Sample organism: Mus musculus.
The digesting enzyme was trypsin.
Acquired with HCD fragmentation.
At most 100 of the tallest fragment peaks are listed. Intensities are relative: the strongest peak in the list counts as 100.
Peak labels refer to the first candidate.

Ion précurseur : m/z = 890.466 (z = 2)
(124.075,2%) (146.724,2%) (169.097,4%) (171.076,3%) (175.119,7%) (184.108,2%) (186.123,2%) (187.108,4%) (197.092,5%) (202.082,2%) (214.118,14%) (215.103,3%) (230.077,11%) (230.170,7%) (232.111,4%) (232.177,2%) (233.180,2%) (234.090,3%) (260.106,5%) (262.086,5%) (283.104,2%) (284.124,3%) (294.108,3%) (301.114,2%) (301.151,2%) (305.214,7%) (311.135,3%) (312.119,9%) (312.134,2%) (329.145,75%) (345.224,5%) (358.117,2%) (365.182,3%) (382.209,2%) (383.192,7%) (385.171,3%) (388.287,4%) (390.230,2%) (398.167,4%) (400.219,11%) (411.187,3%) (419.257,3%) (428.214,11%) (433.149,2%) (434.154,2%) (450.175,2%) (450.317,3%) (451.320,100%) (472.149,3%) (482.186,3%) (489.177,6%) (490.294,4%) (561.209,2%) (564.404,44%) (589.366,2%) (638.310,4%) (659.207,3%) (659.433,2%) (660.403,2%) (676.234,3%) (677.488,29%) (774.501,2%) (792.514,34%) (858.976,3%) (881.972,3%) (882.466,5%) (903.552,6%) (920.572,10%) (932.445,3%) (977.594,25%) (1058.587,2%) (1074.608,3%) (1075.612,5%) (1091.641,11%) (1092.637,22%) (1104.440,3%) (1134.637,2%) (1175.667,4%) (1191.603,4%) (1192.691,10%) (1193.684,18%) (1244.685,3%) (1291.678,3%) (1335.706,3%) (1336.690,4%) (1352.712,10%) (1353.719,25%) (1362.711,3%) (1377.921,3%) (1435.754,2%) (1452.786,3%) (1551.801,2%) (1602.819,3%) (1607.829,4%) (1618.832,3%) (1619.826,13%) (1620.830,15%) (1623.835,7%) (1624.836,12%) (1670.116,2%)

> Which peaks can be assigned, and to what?
451.32 is y1 +K[+304.2071] | 564.40 is y2 +I | 677.49 is y3 +L | 792.51 is y4 +D | 920.57 is y5 +Q | 977.59 is y6 +G | 1091.64 is y7 +N | 1192.69 is y8 +T | 1352.71 is y9 +C[+57.0215] | 214.12 is b2 +VN | 329.15 is b3 +D | 428.21 is b4 +V | 774.50 is y4-H2O | 903.55 is y5-NH3 | 1074.61 is y7-NH3 | 1175.67 is y8-NH3 | 197.09 is b2-NH3 | 311.14 is b3-H2O | 312.12 is b3-NH3 | 411.19 is b4-NH3 | 186.12 is a2 | 301.15 is a3 | 400.22 is a4 | 187.11 is int DV-CO | 202.08 is int ND-CO | 215.10 is int DV | 230.08 is int ND | 232.11 is int VC[+57.0215]-CO | 234.09 is int C[+57.0215]T-CO | 260.11 is int VC[+57.0215] | 262.09 is int C[+57.0215]T | 301.11 is int GQD | 433.15 is int C[+57.0215]TNG | 489.18 is int NDVC[+57.0215] | 305.21 is intact tag

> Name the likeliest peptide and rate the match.
VNDVC[+57.0215]TNGQDLIK[+304.2071]
P(correct): 99%

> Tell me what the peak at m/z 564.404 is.
m/z 564.404 represents y2, namely the last 2 residues (IK), charge 1+.

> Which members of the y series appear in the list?
y1, y2, y3, y4, y5, y6, y7, y8 and y9.

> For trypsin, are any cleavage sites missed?
None present.

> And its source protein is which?
Spectrin alpha chain, non-erythrocytic 1 (Sptan1, P16546), residues 1926 to 1938.